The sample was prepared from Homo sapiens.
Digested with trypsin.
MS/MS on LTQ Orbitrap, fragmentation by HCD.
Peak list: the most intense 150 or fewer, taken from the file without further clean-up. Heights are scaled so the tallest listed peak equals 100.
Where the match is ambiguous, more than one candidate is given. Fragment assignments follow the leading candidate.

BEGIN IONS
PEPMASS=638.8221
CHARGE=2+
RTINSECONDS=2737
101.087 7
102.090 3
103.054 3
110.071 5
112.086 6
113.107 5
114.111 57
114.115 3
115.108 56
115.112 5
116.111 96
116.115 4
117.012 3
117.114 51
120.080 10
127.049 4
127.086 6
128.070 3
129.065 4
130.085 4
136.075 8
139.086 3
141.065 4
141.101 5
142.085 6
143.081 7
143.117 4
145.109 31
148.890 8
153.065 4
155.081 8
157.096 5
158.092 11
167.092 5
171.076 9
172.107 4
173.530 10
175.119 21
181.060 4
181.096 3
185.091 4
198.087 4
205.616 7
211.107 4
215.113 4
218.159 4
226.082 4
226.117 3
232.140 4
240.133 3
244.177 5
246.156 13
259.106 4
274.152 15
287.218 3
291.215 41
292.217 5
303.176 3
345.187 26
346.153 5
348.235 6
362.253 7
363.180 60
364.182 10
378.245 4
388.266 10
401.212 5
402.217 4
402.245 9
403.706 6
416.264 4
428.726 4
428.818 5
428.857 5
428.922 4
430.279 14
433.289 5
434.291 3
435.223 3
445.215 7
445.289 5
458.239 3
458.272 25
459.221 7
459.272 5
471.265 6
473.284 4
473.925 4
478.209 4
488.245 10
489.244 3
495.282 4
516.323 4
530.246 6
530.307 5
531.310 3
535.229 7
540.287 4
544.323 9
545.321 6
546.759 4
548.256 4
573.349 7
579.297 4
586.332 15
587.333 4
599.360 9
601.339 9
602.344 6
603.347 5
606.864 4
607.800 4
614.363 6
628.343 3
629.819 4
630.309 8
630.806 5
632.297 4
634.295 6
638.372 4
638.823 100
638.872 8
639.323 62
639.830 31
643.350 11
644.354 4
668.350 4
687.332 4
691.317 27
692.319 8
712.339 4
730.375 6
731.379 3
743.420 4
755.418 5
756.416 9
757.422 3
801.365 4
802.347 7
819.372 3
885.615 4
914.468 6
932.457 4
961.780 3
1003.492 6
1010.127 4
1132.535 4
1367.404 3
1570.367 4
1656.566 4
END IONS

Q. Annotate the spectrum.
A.
- y1 +R, 175.119
- y2 +G, 232.140
- y3 +M, 363.180
- y4 +D, 478.209
- y5 +G, 535.229
- y6 +V, 634.295
- y7 +G, 691.317
- y8 +Q, 819.372
- y9 +L, 932.457
- y10 +A, 1003.492
- b1 +(+144.10)-E, 274.152
- b2 +A, 345.187
- b3 +L, 458.272
- b4 +Q, 586.332
- b5 +G, 643.350
- b8 +VGD, 914.468
- y1-NH3, 158.092
- y2-NH3, 215.113
- y3-NH3, 346.153
- y8-H2O, 801.365
- y8-NH3, 802.347
- a1, 246.156
- a3, 430.279
- prec-H2O++, 629.819
- prec-NH3++, 630.309
- prec++, 638.823
- immonium R-NH3, 112.086
- cleaved tag, 145.109
- tag reporter, 114.111
- tag reporter, 114.115
- tag reporter, 115.108
- tag reporter, 115.112
- tag reporter, 116.111
- tag reporter, 116.115
- tag reporter, 117.114
- y3 M+1, 364.182
- b3 M+1, 459.272
- b4 M+1, 587.333
- prec-NH3++ M+1, 630.806
- prec++ M+1, 639.323
- prec++ M+2, 639.830
- b5 M+1, 644.354
- y7 M+1, 692.319

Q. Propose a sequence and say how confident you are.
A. (+144.10)-EALQGVGDMGR [0.99]

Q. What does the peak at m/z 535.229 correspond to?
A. Assignment for m/z 535.229: y5, i.e. the last 5 residues (GDMGR), charge 1+.

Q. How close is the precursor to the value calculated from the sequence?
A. We calculate m/z 638.8254, so the error is -5.2 ppm.